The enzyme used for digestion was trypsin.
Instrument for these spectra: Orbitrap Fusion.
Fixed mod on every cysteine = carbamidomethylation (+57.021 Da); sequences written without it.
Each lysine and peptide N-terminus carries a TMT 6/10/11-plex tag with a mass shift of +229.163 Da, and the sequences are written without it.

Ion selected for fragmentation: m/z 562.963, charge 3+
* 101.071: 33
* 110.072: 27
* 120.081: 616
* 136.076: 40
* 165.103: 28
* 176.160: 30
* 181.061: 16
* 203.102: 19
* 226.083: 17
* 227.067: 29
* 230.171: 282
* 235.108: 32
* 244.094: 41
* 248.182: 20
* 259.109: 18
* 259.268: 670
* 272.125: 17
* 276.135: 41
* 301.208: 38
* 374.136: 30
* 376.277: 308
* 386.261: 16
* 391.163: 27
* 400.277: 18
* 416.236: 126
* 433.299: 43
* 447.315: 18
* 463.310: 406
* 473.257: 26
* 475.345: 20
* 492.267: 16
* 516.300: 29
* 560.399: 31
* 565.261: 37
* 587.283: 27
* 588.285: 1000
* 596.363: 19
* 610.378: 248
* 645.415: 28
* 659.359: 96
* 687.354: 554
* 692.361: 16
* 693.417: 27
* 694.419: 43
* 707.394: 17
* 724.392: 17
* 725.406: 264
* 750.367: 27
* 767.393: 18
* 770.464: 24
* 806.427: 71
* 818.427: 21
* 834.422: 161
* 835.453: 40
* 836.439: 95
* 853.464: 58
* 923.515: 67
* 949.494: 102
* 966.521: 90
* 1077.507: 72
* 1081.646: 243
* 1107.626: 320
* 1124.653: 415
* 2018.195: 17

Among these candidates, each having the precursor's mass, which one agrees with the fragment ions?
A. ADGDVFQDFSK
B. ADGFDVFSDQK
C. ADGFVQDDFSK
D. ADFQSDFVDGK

Option A: ADGDVFQDFSK.

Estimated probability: 99%
Explained peaks: b4 at 588.285 | imm. F at 120.081 | b5 at 687.354 | y2 at 463.310 | y1 at 376.277 | cleaved tag at 230.171 | y4 at 725.406 | y3 at 610.378 | b6 at 834.422 | b2 at 416.236 | a5 at 659.359 | y5-NH3 at 836.439 | b8 at 1077.507 | a6 at 806.427 | y5 at 853.464 | int QD at 244.094 | int FQ at 276.135 | y5-H2O at 835.453 | b1 at 301.208 | imm. Q at 101.071 | int FS at 235.108 | int FQD at 391.163 | b3 at 473.257 | int GDV at 272.125 | y4-H2O at 707.394